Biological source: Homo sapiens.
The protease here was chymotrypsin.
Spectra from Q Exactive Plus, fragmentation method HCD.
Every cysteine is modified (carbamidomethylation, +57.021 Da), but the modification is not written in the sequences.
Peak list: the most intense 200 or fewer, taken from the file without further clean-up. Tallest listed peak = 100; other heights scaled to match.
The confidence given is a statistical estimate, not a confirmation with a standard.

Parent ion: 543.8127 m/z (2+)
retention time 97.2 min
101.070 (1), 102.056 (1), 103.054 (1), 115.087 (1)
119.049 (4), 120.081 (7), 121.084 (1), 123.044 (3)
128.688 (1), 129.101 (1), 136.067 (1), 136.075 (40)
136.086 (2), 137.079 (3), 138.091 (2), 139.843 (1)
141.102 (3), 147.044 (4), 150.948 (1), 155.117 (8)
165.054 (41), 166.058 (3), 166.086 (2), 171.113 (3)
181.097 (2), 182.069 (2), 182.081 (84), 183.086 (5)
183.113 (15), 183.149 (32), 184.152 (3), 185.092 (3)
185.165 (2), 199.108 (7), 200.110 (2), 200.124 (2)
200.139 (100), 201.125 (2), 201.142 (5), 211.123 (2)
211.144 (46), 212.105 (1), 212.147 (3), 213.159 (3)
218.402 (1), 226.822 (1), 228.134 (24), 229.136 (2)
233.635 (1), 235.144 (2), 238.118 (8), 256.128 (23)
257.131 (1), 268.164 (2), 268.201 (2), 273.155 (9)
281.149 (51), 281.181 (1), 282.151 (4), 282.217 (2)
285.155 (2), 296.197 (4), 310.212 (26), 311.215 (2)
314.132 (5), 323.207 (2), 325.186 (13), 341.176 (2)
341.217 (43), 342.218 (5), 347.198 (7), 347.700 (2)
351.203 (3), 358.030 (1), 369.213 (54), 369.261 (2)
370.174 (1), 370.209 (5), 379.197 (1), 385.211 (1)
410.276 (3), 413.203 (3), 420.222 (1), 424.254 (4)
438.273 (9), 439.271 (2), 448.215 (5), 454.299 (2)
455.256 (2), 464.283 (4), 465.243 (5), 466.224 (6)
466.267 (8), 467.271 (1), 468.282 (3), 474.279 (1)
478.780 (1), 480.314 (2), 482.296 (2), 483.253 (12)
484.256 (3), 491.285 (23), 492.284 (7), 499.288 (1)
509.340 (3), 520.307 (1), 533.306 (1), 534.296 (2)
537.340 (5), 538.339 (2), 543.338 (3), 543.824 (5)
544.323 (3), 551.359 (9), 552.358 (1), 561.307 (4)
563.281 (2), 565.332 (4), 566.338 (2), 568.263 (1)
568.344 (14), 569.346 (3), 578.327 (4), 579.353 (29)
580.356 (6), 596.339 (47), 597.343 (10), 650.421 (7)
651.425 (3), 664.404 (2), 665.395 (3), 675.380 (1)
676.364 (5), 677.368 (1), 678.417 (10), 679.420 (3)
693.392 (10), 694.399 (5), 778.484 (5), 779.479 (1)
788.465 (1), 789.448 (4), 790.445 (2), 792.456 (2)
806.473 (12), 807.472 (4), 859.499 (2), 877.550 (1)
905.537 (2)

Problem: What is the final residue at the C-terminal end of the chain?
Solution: Tyrosine [Y].

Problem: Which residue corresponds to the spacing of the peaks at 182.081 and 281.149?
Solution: Difference 99.068, in line with valine (V) (residue mass 99.068).

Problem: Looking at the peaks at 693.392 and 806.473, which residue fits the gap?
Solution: Difference 113.081, in line with leucine or isoleucine (L/I) (residue mass 113.084).

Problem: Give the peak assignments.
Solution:
182.081  y1 +Y
281.149  y2 +V
491.285  y4 +PI
228.134  b2 +NL
325.186  b3 +P
483.253  b5 +TG
596.339  b6 +I
693.392  b7 +P
806.473  b8 +I
905.537  b9 +V
465.243  b5-H2O
466.224  b5-NH3
578.327  b6-H2O
675.380  b7-H2O
676.364  b7-NH3
788.465  b8-H2O
789.448  b8-NH3
200.139  a2
568.344  a6
665.395  a7
778.484  a8
877.550  a9
171.113  internal GI
181.097  internal PT-H2O
183.149  internal LP-CO
185.165  internal IV-CO
199.108  internal PT
211.144  internal LP
213.159  internal IV
238.118  internal PTG-H2O
256.128  internal PTG
268.164  internal GIP
310.212  internal PIV
369.213  internal LPTG
466.267  internal PTGIP
579.353  internal PTGIPI
136.075  Imm-Y
137.079  Imm-Y+i
183.086  y1+i
184.152  internal LP-CO+i
200.110  internal PT+i
201.142  a2+i
212.147  internal LP+i
229.136  b2+i
257.131  internal PTG+i
282.151  y2+i
311.215  internal PIV+i
467.271  internal PTGIP+i
484.256  b5+i
492.284  y4+i
569.346  a6+i
580.356  internal PTGIPI+i
597.343  b6+i
677.368  b7-NH3+i
694.399  b7+i
790.445  b8-NH3+i
807.472  b8+i

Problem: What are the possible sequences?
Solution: NLPTGIPIVY (99%)

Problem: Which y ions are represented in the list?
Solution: y1, y2 and y4.